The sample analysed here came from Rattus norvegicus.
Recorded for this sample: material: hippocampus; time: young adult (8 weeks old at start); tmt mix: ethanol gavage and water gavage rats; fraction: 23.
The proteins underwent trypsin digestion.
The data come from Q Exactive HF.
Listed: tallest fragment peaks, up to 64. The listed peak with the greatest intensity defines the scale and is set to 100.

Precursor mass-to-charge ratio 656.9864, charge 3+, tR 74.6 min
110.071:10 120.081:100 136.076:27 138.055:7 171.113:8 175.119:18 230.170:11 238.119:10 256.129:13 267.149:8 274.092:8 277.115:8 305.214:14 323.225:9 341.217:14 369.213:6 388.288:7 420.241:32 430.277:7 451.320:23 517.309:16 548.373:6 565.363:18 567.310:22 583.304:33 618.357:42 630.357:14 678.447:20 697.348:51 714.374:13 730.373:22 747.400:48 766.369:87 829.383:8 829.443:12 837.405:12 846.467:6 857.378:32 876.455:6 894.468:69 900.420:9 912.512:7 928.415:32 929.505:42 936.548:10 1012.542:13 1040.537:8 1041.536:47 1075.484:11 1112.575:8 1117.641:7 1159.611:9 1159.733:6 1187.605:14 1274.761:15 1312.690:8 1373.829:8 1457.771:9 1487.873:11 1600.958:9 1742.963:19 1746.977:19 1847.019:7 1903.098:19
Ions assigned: y1 +R = 175.119; y4 +AAL = 430.277; y5 +S = 517.309; y6 +T = 618.357; y7 +E = 747.400; y8 +F = 894.468; y9 +F = 1041.536; y10 +A = 1112.575; b1 +[TMTpro]-D = 420.241; b2 +Y = 583.304; b3 +N = 697.348; b4 +C[Carbamidomethyl] = 857.378; b5 +A = 928.415; b6 +F = 1075.484; y7-NH3 = 730.373; y8-H2O = 876.455; a4 = 829.383; a5 = 900.420; Imm-F = 120.081; Imm-Y = 136.076; cleaved tag = 305.214
Best hit: [TMTpro]-DYNC[Carbamidomethyl]AFFETSAALR [0.99]
Modifications: a TMTpro tag on the N-terminus and carbamidomethylation on C4
Elemental formula: C81[13C]7H130N20[15N]2O27S
Calculated monoisotopic mass: 1967.9372 Da
Matched intensity: 52%
Backbone bonds with an ion: 11 of 13
Precursor neutral mass: 1967.937 Da
Residues whose order the peaks leave open: A11-L13